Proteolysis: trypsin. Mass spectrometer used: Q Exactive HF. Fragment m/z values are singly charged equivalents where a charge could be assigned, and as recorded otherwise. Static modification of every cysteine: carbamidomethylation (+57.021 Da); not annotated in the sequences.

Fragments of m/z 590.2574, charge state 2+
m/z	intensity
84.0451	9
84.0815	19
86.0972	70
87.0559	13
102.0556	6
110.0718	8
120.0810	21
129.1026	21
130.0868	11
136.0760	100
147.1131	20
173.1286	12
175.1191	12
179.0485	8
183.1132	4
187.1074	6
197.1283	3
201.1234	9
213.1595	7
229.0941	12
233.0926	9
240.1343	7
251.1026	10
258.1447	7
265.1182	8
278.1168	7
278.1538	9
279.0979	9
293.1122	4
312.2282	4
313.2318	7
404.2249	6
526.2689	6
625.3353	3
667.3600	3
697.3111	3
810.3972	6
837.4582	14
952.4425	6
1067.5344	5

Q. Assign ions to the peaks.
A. y1+ +K at 147.1131, y2+ +M at 278.1538, y4+ +TF at 526.2689, y5+ +V at 625.3353, b2+ +YD at 279.0979, y1-H2O+ at 129.1026, y1-NH3+ at 130.0868, y8-CH4SO+ at 952.4425, a2+ at 251.1026, Imm-E-H2O at 84.0451, Imm-K-NH3 at 84.0815, Imm-E at 102.0556, Imm-F at 120.0810, Imm-Y at 136.0760

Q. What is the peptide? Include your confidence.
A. YDEM[Oxidation]VTFMK (firm, 99%)

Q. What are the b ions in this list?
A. b2.